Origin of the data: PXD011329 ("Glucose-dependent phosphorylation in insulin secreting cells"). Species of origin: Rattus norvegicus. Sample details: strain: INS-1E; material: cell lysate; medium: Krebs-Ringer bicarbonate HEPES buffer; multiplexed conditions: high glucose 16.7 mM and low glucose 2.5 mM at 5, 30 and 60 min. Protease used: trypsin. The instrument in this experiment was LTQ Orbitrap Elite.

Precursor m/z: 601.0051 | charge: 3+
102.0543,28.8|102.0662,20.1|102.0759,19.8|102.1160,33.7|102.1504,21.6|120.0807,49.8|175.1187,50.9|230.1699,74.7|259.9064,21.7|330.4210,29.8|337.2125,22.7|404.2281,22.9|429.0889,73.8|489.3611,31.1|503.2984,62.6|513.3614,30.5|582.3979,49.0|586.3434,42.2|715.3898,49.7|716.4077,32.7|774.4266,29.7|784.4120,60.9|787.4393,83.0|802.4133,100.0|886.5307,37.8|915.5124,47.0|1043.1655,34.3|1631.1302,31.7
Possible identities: {"(+229.16)-NIEESIVANVVSAAR": "secure, 99%"}
Mods: a TMT 6/10/11-plex tag on the N-terminus; Protein: Synaptopodin-2 (Synpo2, D4A702); Organism: Rattus norvegicus; Residues the ladder does not order: N1-E3, N9-V10, S12-A14
Peaks accounted for:
* 802.4133 = b5
* 787.4393 = y8
* 230.1699 = cleaved tag
* 503.2984 = y5
* 784.4120 = b5-18
* 175.1187 = y1
* 715.3898 = b4
* 915.5124 = b6
* 586.3434 = b3
* 886.5307 = y9
* 716.4077 = y7
* 774.4266 = a5
* 102.0543 = imm E
* 404.2281 = y4